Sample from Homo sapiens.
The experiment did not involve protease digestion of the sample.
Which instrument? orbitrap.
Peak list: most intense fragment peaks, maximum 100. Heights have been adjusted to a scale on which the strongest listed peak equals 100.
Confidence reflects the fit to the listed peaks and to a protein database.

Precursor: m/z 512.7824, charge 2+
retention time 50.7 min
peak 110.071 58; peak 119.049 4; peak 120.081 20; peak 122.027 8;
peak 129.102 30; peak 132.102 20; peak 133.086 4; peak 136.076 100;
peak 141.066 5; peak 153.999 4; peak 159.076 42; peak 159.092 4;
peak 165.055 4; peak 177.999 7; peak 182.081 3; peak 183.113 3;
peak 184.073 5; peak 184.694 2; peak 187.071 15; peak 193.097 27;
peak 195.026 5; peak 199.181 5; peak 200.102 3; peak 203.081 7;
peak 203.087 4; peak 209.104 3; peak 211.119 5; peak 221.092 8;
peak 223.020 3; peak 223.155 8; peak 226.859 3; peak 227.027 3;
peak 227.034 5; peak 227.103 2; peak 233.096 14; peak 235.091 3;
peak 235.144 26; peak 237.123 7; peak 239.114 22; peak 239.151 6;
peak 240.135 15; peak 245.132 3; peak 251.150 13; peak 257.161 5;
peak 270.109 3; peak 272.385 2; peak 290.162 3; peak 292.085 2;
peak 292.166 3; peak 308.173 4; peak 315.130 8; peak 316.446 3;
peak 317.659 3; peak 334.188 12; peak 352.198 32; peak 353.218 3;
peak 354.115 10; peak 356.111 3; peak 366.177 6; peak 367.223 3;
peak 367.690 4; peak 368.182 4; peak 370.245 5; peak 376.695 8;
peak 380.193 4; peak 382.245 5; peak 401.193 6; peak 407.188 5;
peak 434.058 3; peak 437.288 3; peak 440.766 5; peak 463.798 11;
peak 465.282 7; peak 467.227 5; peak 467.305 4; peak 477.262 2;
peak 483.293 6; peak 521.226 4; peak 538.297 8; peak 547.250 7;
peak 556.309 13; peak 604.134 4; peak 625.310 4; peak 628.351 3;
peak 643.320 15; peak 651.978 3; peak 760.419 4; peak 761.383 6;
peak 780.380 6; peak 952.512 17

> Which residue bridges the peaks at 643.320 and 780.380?
Gap 137.060: histidine (H), residue mass 137.059.

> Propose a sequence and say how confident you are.
  GYAHLTHLL (95%)

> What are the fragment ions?
m/z 136.076: imm. Y
m/z 110.071: imm. H
m/z 352.198: internal HLT
m/z 193.097: a2
m/z 132.102: y1
m/z 643.320: b6
m/z 334.188: internal HLT-H2O
m/z 221.092: b2
m/z 203.081: b2-H2O
m/z 465.282: y4-H2O
m/z 780.380: b7
m/z 483.293: y4
m/z 382.245: y3
m/z 625.310: b6-H2O
m/z 367.223: y6++

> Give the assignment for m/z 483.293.
m/z: 483.293 | Ion: y4 | Description: the last 4 residues (THLL), charge 1+

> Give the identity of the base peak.
m/z 136.076 represents imm. Y, namely the immonium ion of tyrosine.

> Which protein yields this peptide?
Protein deacetylase HDAC6 (HDAC6, Q9UBN7), residues 758 to 766.

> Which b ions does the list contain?
b2, b6 and b7.